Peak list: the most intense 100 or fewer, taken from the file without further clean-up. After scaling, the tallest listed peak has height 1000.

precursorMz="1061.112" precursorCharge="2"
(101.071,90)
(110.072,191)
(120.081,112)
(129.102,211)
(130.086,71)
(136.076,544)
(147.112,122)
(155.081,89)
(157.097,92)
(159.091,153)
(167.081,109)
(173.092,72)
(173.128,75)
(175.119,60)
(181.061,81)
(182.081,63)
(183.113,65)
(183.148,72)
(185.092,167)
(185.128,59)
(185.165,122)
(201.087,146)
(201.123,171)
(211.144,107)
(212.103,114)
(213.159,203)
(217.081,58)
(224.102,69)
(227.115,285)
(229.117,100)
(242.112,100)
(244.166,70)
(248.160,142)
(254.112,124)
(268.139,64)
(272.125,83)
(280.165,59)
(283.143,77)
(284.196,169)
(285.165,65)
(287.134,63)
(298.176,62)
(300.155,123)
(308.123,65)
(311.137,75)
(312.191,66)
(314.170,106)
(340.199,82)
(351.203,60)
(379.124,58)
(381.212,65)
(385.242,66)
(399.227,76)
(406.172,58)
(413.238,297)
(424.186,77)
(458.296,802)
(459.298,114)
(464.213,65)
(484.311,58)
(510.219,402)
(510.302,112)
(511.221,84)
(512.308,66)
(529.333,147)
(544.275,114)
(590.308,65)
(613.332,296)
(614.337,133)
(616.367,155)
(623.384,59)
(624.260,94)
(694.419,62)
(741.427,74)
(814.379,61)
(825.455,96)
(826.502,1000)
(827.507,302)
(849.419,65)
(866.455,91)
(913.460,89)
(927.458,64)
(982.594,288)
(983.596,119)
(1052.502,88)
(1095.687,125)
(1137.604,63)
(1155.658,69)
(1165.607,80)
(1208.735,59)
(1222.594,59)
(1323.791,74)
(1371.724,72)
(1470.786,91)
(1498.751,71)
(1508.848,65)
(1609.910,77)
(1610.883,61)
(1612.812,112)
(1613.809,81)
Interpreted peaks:
- Q immonium, 101.071
- y1-H2O, 129.102
- y1-NH3, 130.086
- y1, 147.112
- a2, 185.165
- b2, 213.159
- y2, 248.160
- PLS-H2O internal, 280.165
- b3, 284.196
- TGQ internal, 287.134
- PLS internal, 298.176
- AEV internal, 300.155
- PLT internal, 312.191
- LAE internal, 314.170
- a4, 385.242
- b4, 413.238
- y4, 458.296
- y4 iso1, 459.298
- a5, 484.311
- b5, 512.308
- y5, 529.333
- y6, 616.367
- y8, 826.502
- y8 iso1, 827.507
- b9, 913.460
- y10, 982.594
- y10 iso1, 983.596
- y13, 1323.791
- y16, 1609.910
Peptide call: VLAEVTGQDLLGVPLSAPLTK
Match confidence: almost certain, 99%
Competing matches: none found
Elemental formula: C96H165N23O30 | Calculated monoisotopic mass: 2120.2093 Da | Backbone bonds with an ion: 13 of 20 | Neutral mass: 2120.209 Da | Order not shown by the fragments: V1-L2, T6-Q8, G12-V13, P14-L15, P18-L19

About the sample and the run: Derived from Drosophila melanogaster. Cleavage enzyme: trypsin. Spectra were recorded on Q Exactive using HCD fragmentation.